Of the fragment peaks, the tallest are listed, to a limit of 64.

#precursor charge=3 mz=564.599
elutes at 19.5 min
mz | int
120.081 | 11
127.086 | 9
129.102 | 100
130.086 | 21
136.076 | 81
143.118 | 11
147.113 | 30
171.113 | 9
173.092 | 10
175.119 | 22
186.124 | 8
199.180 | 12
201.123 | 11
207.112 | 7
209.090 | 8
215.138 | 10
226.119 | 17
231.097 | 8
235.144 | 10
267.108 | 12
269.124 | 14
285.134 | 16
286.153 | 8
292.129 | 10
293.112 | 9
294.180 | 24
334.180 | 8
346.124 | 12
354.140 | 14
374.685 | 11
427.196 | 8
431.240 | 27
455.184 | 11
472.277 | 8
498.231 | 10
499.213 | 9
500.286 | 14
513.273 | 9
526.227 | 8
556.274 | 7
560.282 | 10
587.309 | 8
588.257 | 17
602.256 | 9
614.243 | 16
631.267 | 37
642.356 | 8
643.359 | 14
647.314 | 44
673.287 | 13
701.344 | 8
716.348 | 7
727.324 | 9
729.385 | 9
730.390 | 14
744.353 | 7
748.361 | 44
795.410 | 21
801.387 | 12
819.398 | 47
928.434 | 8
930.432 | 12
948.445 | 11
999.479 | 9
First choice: [Carbamyl]-NKTEDLEATSEHFK
Assignment confidence: secure, 99%
Modified residues: carbamylation on the N-terminus | Monoisotopic mass: 1690.7798 Da | Bonds covered: 10 of 13 | Taxon: Homo sapiens
Annotated peaks: y(1) 147.113, y(2) 294.180, y(3) 431.240, y(4) 560.282, y(5) 647.314, y(6) 748.361, y(6)^2 374.685, y(7) 819.398, y(8) 948.445, b(2) 286.153, b(5) 631.267, b(6) 744.353, y(1)-H2O 129.102, y(1)-NH3 130.086, y(7)-H2O 801.387, y(8)-H2O 930.432, b(2)-NH3 269.124, b(4)-H2O 498.231, b(4)-NH3 499.213, b(5)-NH3 614.243, b(6)-NH3 727.324, int. TED 346.124, int. SEH 354.140, immonium F 120.081

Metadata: Species of origin: Homo sapiens. Sample conditions: material: lung tissue; clinical group: lung squamous cell carcinoma tumor; method: label-free LC-MS/MS, Q Exactive, basic reversed-phase fractionation; fraction: bRPLC fraction 01. Enzymatic digestion was performed using trypsin. The experiment used HCD for fragmentation.